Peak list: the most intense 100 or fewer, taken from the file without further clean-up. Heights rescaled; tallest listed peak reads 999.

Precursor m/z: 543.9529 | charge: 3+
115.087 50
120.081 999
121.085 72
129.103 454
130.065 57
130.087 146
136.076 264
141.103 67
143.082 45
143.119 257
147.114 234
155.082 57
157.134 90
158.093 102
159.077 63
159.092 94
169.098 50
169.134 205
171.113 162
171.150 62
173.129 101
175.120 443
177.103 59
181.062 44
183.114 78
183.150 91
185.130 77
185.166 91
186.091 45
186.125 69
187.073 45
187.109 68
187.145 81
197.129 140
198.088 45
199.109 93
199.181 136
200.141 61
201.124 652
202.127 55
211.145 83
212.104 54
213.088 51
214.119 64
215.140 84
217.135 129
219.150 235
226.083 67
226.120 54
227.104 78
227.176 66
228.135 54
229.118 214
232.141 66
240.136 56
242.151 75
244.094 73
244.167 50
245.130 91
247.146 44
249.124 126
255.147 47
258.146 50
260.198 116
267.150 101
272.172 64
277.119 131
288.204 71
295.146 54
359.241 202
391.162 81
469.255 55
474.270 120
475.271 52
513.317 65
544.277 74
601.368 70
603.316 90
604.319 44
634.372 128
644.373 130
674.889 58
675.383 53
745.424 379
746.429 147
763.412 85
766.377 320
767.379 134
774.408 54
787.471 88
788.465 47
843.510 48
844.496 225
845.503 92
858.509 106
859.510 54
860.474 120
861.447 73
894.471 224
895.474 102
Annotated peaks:
120.081	Imm-F
121.085	Imm-F isotope
136.076	Imm-Y
158.093	y1-NH3
175.120	y1
219.150	a2
247.146	b2
288.204	y2
359.241	y3
391.162	int FEN
474.270	y4
475.271	y4 isotope
603.316	y5
604.319	y5 isotope
766.377	y6
767.379	y6 isotope
894.471	y7
895.474	y7 isotope
Top candidate: VFFENVKYEDALR (0.99)
PTMs: none; Elemental formula: C76H112N18O22; Monoisotopic mass: 1628.8199 Da; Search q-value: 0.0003; Protein's organism: Cavia porcellus

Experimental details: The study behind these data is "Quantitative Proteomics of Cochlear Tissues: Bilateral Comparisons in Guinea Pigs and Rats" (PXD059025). The study's record names Rattus norvegicus and Cavia porcellus. The proteins underwent trypsin digestion. Note that the data were acquired on Q Exactive with HCD fragmentation.